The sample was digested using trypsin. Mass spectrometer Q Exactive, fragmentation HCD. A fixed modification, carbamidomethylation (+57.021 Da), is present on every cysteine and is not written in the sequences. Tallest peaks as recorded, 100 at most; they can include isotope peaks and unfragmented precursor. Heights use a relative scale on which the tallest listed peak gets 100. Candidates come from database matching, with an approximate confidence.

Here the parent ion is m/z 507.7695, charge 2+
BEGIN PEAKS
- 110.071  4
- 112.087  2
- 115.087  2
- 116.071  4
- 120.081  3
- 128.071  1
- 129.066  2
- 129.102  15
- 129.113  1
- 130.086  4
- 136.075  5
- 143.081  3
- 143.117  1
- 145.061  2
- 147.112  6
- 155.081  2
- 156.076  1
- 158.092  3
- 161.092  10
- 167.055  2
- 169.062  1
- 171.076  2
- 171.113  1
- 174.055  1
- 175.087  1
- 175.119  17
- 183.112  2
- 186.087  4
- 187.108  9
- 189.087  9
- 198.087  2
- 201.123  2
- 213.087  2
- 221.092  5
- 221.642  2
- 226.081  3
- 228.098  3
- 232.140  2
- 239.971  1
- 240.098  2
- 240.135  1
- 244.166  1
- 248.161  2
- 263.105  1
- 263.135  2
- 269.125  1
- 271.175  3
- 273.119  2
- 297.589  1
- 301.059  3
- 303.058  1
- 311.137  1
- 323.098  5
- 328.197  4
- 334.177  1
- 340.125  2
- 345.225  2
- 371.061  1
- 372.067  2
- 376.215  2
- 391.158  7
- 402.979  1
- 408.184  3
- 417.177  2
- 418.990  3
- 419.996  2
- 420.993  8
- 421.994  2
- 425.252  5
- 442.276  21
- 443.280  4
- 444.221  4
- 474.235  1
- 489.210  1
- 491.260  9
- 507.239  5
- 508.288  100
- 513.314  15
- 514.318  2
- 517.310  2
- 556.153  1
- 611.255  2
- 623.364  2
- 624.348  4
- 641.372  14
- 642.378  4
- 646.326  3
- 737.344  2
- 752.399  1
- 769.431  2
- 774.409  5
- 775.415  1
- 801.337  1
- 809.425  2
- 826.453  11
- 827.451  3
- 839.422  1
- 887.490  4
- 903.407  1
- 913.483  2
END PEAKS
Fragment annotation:
112.087  imm. R-NH3
129.113  imm. R
158.092  y1-NH3
161.092  a2
171.076  b2-H2O
175.119  y1
189.087  b2
228.098  b3-H2O
271.175  y2-NH3
273.119  internal SGQ
328.197  y3-NH3
345.225  y3
425.252  y4-NH3
442.276  y4
443.280  y4 13C
513.314  y5
514.318  y5 13C
624.348  y6-NH3
641.372  y6
642.378  y6 13C
752.399  y7-NH3
769.431  y7
809.425  y8-NH3
826.453  y8
827.451  y8 13C
913.483  y9
Match: TSGQQAPGLR
ID confidence: secure, 99%
Runners-up: none close
Mods: none | Precursor mass error: -0.9 ppm | Bonds covered: 8 of 9 | Precursor neutral mass: 1013.524 Da | Residues the ladder does not order: G8-L9